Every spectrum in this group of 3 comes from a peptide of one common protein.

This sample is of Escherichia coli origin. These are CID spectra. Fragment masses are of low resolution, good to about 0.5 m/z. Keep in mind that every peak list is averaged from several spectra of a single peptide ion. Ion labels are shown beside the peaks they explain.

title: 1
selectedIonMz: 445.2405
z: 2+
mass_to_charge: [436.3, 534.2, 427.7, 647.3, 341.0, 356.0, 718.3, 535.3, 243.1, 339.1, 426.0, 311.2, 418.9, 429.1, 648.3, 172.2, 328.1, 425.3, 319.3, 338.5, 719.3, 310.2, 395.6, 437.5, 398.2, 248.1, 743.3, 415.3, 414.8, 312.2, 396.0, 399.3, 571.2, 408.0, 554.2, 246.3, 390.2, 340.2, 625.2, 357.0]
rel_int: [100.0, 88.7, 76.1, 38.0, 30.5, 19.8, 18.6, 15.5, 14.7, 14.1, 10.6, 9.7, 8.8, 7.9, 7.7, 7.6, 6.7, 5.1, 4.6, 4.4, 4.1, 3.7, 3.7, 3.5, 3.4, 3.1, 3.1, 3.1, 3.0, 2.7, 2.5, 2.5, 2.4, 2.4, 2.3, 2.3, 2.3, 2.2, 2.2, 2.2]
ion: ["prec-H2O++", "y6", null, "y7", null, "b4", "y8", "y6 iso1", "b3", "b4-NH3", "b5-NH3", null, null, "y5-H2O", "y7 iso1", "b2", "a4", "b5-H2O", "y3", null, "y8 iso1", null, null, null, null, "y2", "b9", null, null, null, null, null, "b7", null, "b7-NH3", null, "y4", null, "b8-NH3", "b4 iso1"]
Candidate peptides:
1. GNAISGAATK (secure)

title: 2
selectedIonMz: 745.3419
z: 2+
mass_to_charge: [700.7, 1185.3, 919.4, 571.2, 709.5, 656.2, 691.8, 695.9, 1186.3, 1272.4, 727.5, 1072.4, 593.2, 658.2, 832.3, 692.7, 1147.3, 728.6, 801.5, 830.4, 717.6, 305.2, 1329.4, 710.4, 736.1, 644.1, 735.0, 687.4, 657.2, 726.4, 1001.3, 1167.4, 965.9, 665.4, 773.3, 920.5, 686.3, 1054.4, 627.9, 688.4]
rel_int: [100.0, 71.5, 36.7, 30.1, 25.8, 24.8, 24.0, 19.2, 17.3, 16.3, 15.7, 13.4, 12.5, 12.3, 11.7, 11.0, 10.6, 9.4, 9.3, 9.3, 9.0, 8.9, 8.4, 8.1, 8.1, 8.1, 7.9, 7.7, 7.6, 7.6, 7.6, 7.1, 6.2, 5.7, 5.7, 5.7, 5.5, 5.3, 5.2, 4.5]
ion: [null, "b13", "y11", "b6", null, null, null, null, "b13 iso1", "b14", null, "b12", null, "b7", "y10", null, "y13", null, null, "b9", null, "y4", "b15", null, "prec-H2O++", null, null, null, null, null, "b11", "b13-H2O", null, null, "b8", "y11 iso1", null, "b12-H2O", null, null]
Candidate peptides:
1. GVGEDISDGGNAISGAA (secure)

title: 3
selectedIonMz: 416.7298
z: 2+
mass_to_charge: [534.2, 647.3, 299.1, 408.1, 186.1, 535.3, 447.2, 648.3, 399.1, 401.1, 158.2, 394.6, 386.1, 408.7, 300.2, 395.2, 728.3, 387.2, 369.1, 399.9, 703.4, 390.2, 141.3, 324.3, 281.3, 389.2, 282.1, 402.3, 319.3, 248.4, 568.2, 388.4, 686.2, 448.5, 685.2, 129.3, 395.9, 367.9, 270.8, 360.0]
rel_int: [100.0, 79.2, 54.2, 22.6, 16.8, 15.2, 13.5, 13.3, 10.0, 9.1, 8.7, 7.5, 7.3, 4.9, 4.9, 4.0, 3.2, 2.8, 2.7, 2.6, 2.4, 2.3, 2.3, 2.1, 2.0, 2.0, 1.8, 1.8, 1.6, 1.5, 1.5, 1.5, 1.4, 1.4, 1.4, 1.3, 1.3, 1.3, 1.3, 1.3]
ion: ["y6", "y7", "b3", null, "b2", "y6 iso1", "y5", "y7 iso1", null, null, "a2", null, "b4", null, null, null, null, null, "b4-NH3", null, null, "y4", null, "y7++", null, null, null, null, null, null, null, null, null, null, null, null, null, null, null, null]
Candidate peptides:
1. NAISGAATK (secure)

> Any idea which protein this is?
Entericidin B (ecnB, P0ADB7).

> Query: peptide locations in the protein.
GVGEDISDGGNAISGAA (27-43), GNAISGAATK (36-45), NAISGAATK (37-45).

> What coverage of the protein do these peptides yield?
That is 19 of 48 residues, so 40%.